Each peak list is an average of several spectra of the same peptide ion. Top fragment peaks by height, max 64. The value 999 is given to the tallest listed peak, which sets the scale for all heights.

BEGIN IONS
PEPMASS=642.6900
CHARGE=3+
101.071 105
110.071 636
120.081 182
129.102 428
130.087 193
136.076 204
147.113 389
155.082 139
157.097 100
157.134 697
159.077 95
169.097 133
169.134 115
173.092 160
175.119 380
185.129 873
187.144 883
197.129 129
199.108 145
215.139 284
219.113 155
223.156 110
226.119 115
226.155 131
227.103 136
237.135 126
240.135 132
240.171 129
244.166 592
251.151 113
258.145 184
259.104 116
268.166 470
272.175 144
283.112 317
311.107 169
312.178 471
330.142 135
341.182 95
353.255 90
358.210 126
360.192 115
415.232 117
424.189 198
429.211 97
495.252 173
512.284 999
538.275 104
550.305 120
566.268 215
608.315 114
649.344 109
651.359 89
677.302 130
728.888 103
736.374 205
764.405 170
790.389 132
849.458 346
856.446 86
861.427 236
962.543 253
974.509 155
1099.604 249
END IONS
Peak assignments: 147.113 (y1 +K); 244.166 (y2 +P); 358.210 (y3 +N); 415.232 (y4 +G); 512.284 (y5 +P); 649.344 (y6 +H); 736.374 (y7 +S); 849.458 (y8 +I); 962.543 (y9 +I); 1099.604 (y10 +H); 550.305 (y10++); 728.888 (y14++); 764.405 (y15++ +A); 185.129 (b2 +IA); 129.102 (y1-H2O); 130.087 (y1-NH3); 226.155 (y2-H2O); 341.182 (y3-NH3); 495.252 (y5-NH3); 268.166 (b3-H2O); 157.134 (a2); 155.082 (int(PG)); 159.077 (int(AS)); 173.092 (int(AT)); 187.144 (int(TI-CO)); 197.129 (int(TI-H2O)); 215.139 (int(TI)); 223.156 (int(HI-CO)); 237.135 (int(VH)); 251.151 (int(HI)); 259.104 (int(SGN)); 330.142 (int(ASGN)); 110.071 (imm. H)
Interpretation: IATIASGNVHIISHPGNPK (0.99)
PTMs: none
Molecular formula: C85H140N26O25
Intensity explained: 66%
Backbone bonds with an ion: 13 of 18
Protein: Probable phosphatase YcdX (ycdX, P75914)
Location: 118-136
Organism: Escherichia coli

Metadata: Material from Escherichia coli was analysed. Peptide fragmentation: HCD.